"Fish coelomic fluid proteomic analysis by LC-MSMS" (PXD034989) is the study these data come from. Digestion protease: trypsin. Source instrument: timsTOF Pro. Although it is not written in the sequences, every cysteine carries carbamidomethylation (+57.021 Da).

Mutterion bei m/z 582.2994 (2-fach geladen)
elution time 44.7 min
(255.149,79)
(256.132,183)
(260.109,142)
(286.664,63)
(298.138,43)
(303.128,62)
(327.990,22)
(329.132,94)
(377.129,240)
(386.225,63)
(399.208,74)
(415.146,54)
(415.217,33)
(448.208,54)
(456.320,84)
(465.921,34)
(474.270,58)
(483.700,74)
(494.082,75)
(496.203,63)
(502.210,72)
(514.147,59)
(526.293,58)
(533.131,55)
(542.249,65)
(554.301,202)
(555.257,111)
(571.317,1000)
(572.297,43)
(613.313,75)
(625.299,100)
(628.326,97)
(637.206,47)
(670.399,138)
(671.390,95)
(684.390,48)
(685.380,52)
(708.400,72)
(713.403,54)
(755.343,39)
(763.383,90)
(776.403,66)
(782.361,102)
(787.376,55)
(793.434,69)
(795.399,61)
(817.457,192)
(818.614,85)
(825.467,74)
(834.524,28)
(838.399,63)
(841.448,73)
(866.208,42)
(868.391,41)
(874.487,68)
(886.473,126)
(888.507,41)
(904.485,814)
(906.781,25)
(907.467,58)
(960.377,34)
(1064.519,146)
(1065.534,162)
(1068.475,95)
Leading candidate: VCSFVPEAVR (0.99)
Modified residues: only the fixed ones
Molecular formula: C51H82N14O15S
Calculated monoisotopic mass: 1162.5805 Da
Share of listed intensity explained: 44%
Cleavages seen: 6 of 9
Order not shown by the fragments: E7-R10
Annotated peaks: b2 (260.109) | int(PEA) (298.138) | b3-H2O (329.132) | y4 (474.270) | y5-NH3 (554.301) | y5 (571.317) | y6 (670.399) | y7 (817.457) | y8-H2O (886.473) | y8 (904.485) | y9 (1064.519)